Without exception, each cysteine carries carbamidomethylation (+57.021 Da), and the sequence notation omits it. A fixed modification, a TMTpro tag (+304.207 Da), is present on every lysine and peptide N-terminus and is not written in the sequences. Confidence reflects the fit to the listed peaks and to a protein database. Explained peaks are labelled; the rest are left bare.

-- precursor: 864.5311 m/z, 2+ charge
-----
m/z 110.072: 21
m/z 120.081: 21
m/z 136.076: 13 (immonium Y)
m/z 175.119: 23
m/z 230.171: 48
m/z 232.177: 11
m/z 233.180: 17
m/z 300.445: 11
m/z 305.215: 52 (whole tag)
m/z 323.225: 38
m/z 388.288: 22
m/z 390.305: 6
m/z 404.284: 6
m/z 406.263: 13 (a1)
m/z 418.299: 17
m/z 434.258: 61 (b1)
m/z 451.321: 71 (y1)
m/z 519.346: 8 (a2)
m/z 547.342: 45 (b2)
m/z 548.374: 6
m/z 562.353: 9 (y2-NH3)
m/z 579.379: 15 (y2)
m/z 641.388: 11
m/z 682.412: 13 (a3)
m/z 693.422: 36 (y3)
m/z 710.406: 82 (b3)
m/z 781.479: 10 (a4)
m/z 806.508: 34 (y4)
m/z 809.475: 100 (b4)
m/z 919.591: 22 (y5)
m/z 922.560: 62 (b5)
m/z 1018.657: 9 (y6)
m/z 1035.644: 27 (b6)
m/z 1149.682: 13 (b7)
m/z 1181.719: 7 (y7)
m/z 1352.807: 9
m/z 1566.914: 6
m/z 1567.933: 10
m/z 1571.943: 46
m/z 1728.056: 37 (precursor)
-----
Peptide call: ELYVILNQK, probability 0.99
Modifications: only the fixed ones; Chemical formula: C68[13C]14H136N14[15N]4O21; Calculated monoisotopic mass: 1727.0479 Da; Precursor mass error: -0.1 ppm; Protein's organism: Homo sapiens; Neutral mass: 1727.048 Da; Residues the ladder does not order: none

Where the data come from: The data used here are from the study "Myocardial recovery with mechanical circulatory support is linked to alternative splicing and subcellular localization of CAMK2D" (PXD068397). Material from Homo sapiens was analysed. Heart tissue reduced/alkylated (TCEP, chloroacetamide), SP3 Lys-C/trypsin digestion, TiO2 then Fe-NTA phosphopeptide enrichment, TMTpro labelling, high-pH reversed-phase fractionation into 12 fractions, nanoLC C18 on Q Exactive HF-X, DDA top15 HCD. Protease used: trypsin. Measured on Q Exactive HF-X. Peaks come from MaxQuant's processed lists, in which most multiply charged fragments are given as 1+.